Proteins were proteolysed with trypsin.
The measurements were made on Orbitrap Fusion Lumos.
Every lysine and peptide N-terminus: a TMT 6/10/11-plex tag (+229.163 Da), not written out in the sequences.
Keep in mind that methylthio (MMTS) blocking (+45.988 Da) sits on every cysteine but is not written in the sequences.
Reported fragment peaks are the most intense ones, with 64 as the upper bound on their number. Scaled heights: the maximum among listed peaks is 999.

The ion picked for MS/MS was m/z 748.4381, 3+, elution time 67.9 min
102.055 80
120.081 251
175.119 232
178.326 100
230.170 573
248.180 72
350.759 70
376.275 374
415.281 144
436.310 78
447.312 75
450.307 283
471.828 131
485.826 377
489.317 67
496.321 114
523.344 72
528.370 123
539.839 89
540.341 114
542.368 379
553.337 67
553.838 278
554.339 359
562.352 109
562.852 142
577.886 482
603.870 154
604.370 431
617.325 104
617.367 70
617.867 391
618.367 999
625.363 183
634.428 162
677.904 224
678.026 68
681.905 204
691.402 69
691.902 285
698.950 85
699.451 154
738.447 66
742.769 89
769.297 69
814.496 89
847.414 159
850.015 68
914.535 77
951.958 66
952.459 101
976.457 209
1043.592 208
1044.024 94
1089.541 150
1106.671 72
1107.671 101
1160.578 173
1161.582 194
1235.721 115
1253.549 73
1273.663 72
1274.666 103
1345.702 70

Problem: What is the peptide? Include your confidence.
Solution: LKAQALAIETEAELER (confident, 99%)

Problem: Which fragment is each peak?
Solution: 230.17 -> tag ion | 577.89 -> b7^2+ | 542.37 -> b6^2+ | 485.83 -> b5^2+ | 450.31 -> b4^2+ | 175.12 -> y1 | 976.46 -> y8 | 1161.58 -> y10 iso1 | 1160.58 -> y10 | 634.43 -> b8^2+ | 847.41 -> y7 | 1089.54 -> y9 | 617.33 -> y5 | 1274.67 -> y11 iso1 | 742.77 -> precursor-17^3+ | 698.95 -> b9^2+ | 102.06 -> imm. E | 1273.66 -> y11 | 350.76 -> b2^2+

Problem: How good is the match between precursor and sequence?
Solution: Error in ppm: -0.6 (calculated m/z 748.4386).

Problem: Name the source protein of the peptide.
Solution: Major vault protein (Mvp, Q9EQK5), residues 746 to 761.

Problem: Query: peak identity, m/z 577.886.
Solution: It is b7^2+ at m/z 577.886: the first 7 residues (LKAQALA), charge 2+.